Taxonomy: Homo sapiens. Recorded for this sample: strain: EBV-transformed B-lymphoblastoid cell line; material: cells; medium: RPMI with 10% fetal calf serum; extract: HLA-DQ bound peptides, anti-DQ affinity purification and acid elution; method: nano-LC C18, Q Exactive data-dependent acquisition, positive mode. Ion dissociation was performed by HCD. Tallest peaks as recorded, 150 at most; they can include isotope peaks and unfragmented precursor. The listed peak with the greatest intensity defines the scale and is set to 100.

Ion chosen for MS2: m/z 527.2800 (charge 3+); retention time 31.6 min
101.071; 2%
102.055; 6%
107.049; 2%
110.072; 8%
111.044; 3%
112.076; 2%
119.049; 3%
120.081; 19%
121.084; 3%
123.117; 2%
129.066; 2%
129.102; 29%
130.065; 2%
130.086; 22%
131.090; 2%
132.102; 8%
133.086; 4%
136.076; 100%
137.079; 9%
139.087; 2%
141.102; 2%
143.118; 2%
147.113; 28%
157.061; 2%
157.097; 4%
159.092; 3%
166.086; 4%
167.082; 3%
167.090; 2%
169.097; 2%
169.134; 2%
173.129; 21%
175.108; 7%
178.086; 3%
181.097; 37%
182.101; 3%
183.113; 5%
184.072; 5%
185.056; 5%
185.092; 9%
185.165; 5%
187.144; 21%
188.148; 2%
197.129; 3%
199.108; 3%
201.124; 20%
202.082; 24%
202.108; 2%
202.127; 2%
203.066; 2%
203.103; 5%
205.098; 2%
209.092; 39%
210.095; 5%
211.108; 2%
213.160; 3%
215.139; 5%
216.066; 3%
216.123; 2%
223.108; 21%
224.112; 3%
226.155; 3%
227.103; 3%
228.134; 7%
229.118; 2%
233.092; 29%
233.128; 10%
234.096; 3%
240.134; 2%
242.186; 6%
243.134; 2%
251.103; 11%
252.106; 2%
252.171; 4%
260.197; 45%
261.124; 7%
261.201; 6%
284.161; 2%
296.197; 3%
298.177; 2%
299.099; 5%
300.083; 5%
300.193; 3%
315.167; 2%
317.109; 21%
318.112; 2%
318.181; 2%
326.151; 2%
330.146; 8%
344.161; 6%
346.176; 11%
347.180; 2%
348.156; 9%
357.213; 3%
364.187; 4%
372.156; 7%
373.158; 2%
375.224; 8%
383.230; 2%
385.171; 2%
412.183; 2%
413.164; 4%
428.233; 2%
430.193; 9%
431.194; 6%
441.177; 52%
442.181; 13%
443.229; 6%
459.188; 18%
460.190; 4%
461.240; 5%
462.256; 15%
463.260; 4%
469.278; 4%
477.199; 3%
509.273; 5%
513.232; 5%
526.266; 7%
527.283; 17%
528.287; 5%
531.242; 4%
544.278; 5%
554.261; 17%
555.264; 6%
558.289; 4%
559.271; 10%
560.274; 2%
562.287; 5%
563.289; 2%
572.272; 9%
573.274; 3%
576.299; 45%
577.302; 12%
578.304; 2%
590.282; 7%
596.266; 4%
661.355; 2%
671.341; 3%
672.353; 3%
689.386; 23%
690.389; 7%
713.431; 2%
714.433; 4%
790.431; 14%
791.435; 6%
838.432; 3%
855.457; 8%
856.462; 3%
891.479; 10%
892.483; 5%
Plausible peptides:
1. Q(+0.98)PYSLVTTLNSDLK (near certain, 99%)
Precursor error: +2.6 ppm
Bonds covered: 11 of 13
Taxon: Homo sapiens
Precursor neutral mass: 1578.818 Da
Order not shown by the fragments: Q1-P2, Y3-S4
Assignments: 147.11 = y1+ | 260.20 = y2+ | 375.22 = y3+ | 462.26 = y4+ | 576.30 = y5+ | 689.39 = y6+ | 790.43 = y7+ | 891.48 = y8+ | 227.10 = b2+ | 477.20 = b4+ | 590.28 = b5+ | 129.10 = y1-H2O+ | 130.09 = y1-NH3+ | 242.19 = y2-H2O+ | 357.21 = y3-H2O+ | 558.29 = y5-H2O+ | 559.27 = y5-NH3+ | 672.35 = y6-NH3+ | 209.09 = b2-H2O+ | 372.16 = b3-H2O+ | 459.19 = b4-H2O+ | 572.27 = b5-H2O+ | 671.34 = b6-H2O+ | 102.06 = a1+ | 199.11 = a2+ | 562.29 = a5+ | 173.13 = internal SL-CO | 175.11 = internal TT-CO | 183.11 = internal SL-H2O | 184.07 = internal NS-H2O | 185.06 = internal SD-H2O | 185.09 = internal TT-H2O | 185.17 = internal LV-CO | 187.14 = internal TL-CO | 197.13 = internal TL-H2O | 201.12 = internal SL | 202.08 = internal NS | 203.07 = internal SD | 203.10 = internal TT | 213.16 = internal LV | 215.14 = internal TL | 223.11 = internal YS-CO | 228.13 = internal LN | 229.12 = internal DL | 233.09 = internal YS-H2O | 233.13 = internal PY-CO | 251.10 = internal YS | 261.12 = internal PY | 299.10 = internal NSD-H2O | 300.19 = internal SLV | 315.17 = internal LNS | 317.11 = internal NSD | 330.15 = internal PYS-H2O | 346.18 = internal YSL-H2O | 348.16 = internal PYS | 364.19 = internal YSL | 430.19 = internal LNSD | 461.24 = internal PYSL | 661.36 = internal PYSLVT | 136.08 = imm Y | 131.09 = y1-NH3+ isotope | 137.08 = imm Y isotope | 188.15 = internal TL-CO isotope | 202.13 = internal SL isotope | 210.10 = b2-H2O+ isotope | 224.11 = internal YS-CO isotope | 234.10 = internal YS-H2O isotope | 252.11 = internal YS isotope | 261.20 = y2+ isotope | 318.11 = internal NSD isotope | 347.18 = internal YSL-H2O isotope | 373.16 = b3-H2O+ isotope | 460.19 = b4-H2O+ isotope | 463.26 = y4+ isotope | 560.27 = y5-NH3+ isotope | 563.29 = a5+ isotope | 573.27 = b5-H2O+ isotope | 577.30 = y5+ isotope | 578.30 = y5+ 2nd isotope | 690.39 = y6+ isotope | 791.44 = y7+ isotope | 892.48 = y8+ isotope